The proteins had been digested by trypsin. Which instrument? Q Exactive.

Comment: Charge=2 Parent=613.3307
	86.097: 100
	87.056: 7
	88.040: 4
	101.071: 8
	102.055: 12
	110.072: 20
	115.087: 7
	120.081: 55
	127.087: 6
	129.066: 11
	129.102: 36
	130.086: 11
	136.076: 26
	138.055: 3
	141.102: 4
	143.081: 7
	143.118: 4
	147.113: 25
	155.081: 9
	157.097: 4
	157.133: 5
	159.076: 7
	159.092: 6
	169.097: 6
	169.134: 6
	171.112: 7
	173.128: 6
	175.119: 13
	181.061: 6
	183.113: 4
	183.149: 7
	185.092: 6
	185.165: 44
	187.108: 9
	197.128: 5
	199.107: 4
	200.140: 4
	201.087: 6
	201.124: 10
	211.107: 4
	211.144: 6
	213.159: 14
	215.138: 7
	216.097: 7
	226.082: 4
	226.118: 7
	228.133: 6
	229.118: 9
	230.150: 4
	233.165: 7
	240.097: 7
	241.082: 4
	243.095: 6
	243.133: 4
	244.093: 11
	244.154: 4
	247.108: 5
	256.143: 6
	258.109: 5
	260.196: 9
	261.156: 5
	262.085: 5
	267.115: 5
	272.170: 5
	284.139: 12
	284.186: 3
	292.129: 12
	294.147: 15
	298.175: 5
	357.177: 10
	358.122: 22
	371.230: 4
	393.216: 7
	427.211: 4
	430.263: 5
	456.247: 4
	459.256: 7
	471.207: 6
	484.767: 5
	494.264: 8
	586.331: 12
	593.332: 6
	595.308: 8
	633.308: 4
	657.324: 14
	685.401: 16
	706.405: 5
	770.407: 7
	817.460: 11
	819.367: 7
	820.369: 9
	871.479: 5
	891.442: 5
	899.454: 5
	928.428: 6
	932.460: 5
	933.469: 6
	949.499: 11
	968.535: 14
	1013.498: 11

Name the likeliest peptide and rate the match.
VLNELYTVM[+15.9949]K [confident]

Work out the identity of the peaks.
86.097 immonium L/I | 87.056 immonium N | 102.055 immonium E | 129.102 y1-H2O | 130.086 y1-NH3 | 136.076 immonium Y | 147.113 y1 | 185.165 a2 | 213.159 b2 | 230.150 y2-CH4SO | 294.147 y2 | 357.177 internal LNE | 393.216 y3 | 430.263 y4-CH4SO | 456.247 b4 | 494.264 y4 | 593.332 y5-CH4SO | 657.324 y5 | 770.407 y6 | 899.454 y7 | 949.499 y8-CH4SO | 1013.498 y8
Probable second peptide in the scan: EQPWVSVQPR (2+), giving 175.119 y1 | 258.109 b2 | 272.170 y2 | 586.331 y5 | 685.401 y6 | 871.479 y7 | 968.535 y8